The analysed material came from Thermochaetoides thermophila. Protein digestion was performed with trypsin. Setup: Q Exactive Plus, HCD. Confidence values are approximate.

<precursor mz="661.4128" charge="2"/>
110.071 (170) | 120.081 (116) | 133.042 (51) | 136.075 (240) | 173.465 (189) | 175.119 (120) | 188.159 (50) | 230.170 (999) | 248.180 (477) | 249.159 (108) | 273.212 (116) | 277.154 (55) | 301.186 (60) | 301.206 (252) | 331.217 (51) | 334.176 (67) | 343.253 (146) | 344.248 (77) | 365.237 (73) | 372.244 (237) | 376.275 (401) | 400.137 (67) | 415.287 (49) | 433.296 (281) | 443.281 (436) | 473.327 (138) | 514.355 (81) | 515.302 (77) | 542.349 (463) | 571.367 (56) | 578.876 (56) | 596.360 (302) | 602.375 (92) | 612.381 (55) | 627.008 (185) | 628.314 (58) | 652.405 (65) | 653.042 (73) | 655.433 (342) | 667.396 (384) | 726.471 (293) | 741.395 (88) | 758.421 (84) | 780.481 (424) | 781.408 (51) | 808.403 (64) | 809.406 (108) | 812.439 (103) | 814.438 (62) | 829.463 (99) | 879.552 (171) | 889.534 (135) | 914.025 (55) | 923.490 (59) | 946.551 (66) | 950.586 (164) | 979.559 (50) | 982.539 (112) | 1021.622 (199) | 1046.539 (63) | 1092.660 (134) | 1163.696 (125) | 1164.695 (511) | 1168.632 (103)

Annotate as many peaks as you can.
| m/z | ion |
|---|---|
| 136.08 | imm. Y |
| 230.17 | intact tag |
| 273.21 | a1 |
| 301.21 | b1 |
| 344.25 | a2 |
| 372.24 | b2 |
| 376.28 | y1 |
| 415.29 | a3 |
| 433.30 | y2 |
| 443.28 | b3 |
| 514.36 | a4 |
| 542.35 | b4 |
| 596.36 | y3 |
| 652.41 | precursor-H2O++ |
| 655.43 | b5 |
| 667.40 | y4 |
| 726.47 | b6 |
| 780.48 | y5 |
| 879.55 | y6 |
| 889.53 | b7 |
| 946.55 | b8 |
| 950.59 | y7 |
| 1021.62 | y8 |

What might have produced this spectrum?
[TMT6plex]-AAAVLAYGK[TMT6plex] (prob. 0.99)

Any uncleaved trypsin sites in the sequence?
None present.

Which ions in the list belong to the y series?
y1, y2, y3, y4, y5, y6, y7 and y8.

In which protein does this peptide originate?
Aspartate aminotransferase (CTHT_0000600, G0RYU4, Chaetomium thermophilum), residues 101 to 109.